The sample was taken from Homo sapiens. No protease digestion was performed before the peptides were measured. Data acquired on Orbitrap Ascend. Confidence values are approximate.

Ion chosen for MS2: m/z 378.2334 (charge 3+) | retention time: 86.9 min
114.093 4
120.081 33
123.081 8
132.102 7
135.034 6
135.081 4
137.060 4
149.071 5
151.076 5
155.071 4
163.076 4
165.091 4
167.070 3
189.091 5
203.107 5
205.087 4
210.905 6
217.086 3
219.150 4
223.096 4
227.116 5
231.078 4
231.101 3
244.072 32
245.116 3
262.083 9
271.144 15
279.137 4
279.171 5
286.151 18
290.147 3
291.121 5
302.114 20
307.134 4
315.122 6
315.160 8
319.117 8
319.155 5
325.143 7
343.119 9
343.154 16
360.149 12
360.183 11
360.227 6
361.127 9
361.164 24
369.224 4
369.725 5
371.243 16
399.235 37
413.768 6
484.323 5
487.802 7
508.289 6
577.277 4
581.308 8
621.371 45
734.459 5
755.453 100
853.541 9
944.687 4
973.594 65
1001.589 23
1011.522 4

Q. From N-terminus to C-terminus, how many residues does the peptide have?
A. 9 residues in total.

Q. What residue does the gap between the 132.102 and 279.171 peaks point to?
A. It works out to 147.069, which fits phenylalanine (F) (residue mass 147.068).

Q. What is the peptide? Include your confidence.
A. RELLSRVFL
Match confidence: very strong

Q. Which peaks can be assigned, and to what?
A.
- 755.45: b6
- 973.59: a8
- 621.37: y5
- 399.24: b3
- 120.08: Imm-F
- 1001.59: b8
- 286.15: b2
- 371.24: a3
- 132.10: y1
- 360.23: y3-H2O
- 279.17: y2
- 734.46: y6
- 114.09: y1-H2O
- 369.22: b6-H2O++

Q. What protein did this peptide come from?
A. Protein unc-45 homolog A (UNC45A, Q9H3U1), residues 664 to 672.

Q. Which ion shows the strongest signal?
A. The peak at m/z 755.453 is the ion b6, which here means the first 6 residues (RELLSR), charge 1+.

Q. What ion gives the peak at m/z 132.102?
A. m/z 132.102 is assigned as y1, that is, the last residue (L), charge 1+.